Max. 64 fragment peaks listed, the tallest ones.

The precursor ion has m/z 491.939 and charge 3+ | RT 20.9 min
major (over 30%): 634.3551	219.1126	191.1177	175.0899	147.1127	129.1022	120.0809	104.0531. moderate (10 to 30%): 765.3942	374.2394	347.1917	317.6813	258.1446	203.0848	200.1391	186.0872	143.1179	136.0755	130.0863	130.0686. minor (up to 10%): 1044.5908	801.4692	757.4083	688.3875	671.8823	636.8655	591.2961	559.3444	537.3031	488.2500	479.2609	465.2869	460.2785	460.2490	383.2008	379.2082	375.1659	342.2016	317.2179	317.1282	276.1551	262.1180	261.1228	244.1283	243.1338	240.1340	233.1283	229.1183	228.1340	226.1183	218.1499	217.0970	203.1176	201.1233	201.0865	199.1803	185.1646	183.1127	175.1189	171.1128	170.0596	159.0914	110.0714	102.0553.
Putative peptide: MANLDKIEVIAEK (confidence 0.99)
PTMs: none; Elemental formula: C64H112N16O21S; Theoretical neutral mass: 1472.7909 Da; Matched intensity: 36%; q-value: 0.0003; Neutral mass: 1472.795 Da; Residues whose order the peaks leave open: none
Ion assignments:
102.06: E immonium
104.05: M immonium
129.10: y1-H2O
130.07: y2-NH3++
130.09: y1-NH3
147.11: y1
175.09: a2
203.08: b2
258.14: y2-H2O
276.16: y2
317.13: b3
342.20: int. IEV
347.19: y3
460.28: y4
465.29: y8++
559.34: y5
671.88: y12++
688.39: y6
801.47: y7
1044.59: y9

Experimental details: Cleaved with trypsin. Measured on Q Exactive (HCD).